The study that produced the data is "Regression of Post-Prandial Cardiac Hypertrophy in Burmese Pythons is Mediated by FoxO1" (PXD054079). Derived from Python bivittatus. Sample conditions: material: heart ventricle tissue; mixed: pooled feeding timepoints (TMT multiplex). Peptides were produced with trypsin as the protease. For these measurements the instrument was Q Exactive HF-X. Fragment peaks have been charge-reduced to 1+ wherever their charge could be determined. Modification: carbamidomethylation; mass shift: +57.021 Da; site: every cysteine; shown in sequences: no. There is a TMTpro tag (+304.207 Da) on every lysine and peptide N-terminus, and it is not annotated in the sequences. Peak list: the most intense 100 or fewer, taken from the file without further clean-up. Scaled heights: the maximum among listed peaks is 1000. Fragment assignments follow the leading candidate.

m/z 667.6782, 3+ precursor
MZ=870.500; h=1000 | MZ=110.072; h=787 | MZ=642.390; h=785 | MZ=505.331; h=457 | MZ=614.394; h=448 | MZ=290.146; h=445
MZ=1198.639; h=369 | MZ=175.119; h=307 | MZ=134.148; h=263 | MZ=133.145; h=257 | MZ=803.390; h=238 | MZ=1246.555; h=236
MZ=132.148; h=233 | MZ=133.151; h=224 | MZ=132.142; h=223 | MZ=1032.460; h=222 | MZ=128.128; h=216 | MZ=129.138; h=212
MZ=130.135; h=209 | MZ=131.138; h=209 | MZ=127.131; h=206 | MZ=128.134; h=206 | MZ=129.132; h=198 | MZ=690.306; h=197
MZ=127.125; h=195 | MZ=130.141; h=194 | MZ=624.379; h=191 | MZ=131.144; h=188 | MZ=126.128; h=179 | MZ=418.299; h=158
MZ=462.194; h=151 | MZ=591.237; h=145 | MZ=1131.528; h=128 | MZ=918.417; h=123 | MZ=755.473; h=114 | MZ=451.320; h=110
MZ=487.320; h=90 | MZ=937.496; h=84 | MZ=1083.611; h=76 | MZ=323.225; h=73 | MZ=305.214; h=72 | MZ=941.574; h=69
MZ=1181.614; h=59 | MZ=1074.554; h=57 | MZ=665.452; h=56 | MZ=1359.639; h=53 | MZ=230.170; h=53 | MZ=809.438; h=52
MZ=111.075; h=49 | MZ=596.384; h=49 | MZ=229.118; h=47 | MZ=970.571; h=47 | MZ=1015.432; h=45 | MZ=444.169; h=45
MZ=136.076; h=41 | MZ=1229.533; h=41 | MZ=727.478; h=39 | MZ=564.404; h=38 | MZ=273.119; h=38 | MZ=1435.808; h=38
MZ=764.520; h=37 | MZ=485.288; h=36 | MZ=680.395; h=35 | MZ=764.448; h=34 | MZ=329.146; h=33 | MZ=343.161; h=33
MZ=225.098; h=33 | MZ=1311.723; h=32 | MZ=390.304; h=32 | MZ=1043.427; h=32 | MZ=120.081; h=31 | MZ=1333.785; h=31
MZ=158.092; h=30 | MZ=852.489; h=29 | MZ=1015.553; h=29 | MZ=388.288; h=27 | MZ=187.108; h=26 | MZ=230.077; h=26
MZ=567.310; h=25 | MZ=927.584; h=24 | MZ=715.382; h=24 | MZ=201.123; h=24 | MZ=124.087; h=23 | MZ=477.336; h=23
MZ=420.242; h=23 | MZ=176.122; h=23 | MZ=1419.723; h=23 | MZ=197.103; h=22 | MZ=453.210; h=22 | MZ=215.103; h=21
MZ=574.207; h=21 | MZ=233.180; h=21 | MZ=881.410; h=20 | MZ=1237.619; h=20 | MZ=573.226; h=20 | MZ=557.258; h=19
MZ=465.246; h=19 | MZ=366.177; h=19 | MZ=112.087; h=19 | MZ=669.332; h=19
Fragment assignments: 110.072 -> immonium H; 111.075 -> immonium H M+1; 112.087 -> immonium R-NH3; 126.128 -> reporter; 127.125 -> reporter; 127.131 -> reporter; 128.128 -> reporter; 128.134 -> reporter; 129.132 -> reporter; 129.138 -> reporter; 130.135 -> reporter; 130.141 -> reporter; 131.138 -> reporter; 131.144 -> reporter; 132.142 -> reporter; 132.148 -> reporter; 133.145 -> reporter; 133.151 -> reporter; 134.148 -> reporter; 158.092 -> y1-NH3; 175.119 -> y1; 176.122 -> y1 M+1; 187.108 -> internal-DV-CO; 197.103 -> internal-SH-CO; 201.123 -> internal-ID-CO; 215.103 -> internal-DV; 225.098 -> internal-SH; 229.118 -> internal-ID; 230.077 -> internal-ND; 273.119 -> y2-NH3; 290.146 -> y2; 305.214 -> tag ion; 329.146 -> internal-DVN; 343.161 -> internal-NDL; 366.177 -> internal-HID; 390.304 -> a1; 418.299 -> b1; 453.210 -> internal-SHID; 462.194 -> y4; 465.246 -> internal-HIDV; 477.336 -> a2; 485.288 -> b6++; 487.320 -> b2-H2O; 505.331 -> b2; 557.258 -> y10-H2O++; 573.226 -> y5-H2O; 574.207 -> y5-NH3; 591.237 -> y5; 614.394 -> a3; 624.379 -> b3-H2O; 642.390 -> b3; 690.306 -> y6; 727.478 -> a4; 755.473 -> b4; 803.390 -> y7; 852.489 -> b5-H2O; 870.500 -> b5; 918.417 -> y8; 1015.432 -> y9-NH3; 1032.460 -> y9; 1083.611 -> b7; 1131.528 -> y10; 1181.614 -> b8-NH3; 1198.639 -> b8; 1229.533 -> y11-NH3; 1246.555 -> y11; 1311.723 -> b9; 1359.639 -> y12
Match: LSHIDVNDLVEGDDR
Confidence: 0.99
Alternative assignments: none found
Modified residues: only the fixed ones; Formula: C78[13C]7H138N22[15N]2O31; Calculated mass: 2000.0135 Da; Precursor mass error: -0.4 ppm; Intensity explained: 90%; Cleavages seen: 13 of 14; Protein match: Obscurin-like (LOC103049927, A0A9F5IZZ2); Protein's organism: Python bivittatus